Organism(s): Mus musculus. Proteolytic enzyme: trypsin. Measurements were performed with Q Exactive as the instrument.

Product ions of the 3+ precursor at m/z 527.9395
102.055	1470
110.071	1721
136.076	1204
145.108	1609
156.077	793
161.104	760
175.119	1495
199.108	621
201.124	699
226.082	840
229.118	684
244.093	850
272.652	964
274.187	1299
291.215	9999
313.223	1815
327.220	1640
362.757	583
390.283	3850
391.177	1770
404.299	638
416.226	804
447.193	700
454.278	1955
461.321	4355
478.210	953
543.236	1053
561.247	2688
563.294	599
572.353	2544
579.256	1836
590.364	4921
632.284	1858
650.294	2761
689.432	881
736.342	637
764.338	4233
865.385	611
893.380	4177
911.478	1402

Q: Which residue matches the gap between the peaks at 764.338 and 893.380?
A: That is a gap of 129.042, so it matches glutamate (E) (residue mass 129.043).

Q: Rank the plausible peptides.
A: (itraq4)-MDSTANEVEAVK(itraq4)
Chance of being right: 0.99

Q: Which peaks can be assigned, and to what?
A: {"y1": 291.22, "y2": 390.28, "y3": 461.32, "y4": 590.36, "y5": 689.43, "b2": 391.18, "b3": 478.21, "b4": 579.26, "b5": 650.29, "b6": 764.34, "b7": 893.38, "y1-NH3": 274.19, "y4-H2O": 572.35, "b4-H2O": 561.25, "b5-H2O": 632.28, "a6": 736.34, "a7": 865.39, "int. EV-CO": 201.12, "int. NE-H2O": 226.08, "int. EV": 229.12, "int. NE": 244.09, "imm E": 102.06, "cleaved tag": 145.11}